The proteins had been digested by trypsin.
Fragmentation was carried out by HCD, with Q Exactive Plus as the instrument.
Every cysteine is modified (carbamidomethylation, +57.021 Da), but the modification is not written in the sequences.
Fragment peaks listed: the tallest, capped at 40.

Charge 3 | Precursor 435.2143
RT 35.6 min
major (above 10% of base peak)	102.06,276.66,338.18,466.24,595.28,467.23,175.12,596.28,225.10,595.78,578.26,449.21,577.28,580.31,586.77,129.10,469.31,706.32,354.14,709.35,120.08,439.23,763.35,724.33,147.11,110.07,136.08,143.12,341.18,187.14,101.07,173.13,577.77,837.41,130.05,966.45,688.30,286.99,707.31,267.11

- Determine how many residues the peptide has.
  10 residues long.

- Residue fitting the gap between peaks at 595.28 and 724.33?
  The observed gap, 129.05, agrees with the residue mass of glutamate (E), 129.04.

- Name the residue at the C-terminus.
  Arginine, R.

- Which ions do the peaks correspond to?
  175.12 [y1 +R] | 466.24 [y3 +QY] | 595.28 [y4 +E] | 724.33 [y5 +E] | 837.41 [y6 +I] | 595.78 [y9++ +SHE] | 338.18 [b3 +LSH] | 467.23 [b4 +E] | 580.31 [b5 +I] | 709.35 [b6 +E] | 966.45 [b8 +EQ] | 577.28 [y4-H2O] | 578.26 [y4-NH3] | 706.32 [y5-H2O] | 586.77 [y9-H2O++] | 449.21 [b4-H2O] | 173.13 [a2] | 439.23 [a4] | 225.10 [internal-SH] | 267.11 [internal-HE] | 354.14 [internal-SHE] | 101.07 [immonium Q] | 102.06 [immonium E] | 110.07 [immonium H] | 136.08 [immonium Y]

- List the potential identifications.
  LSHEIEEQYR
Assignment confidence: confident, 99%

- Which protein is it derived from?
  Mitochondrial import inner membrane translocase subunit TIM50 (WBGene00272985, A0A2A6C788, Pristionchus pacificus), residues 147 to 156.

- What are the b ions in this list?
  b3, b4, b5, b6 and b8.

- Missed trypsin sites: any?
  None present.

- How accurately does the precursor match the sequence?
  That is an error of +0.5 ppm, since the calculated m/z is 435.2141.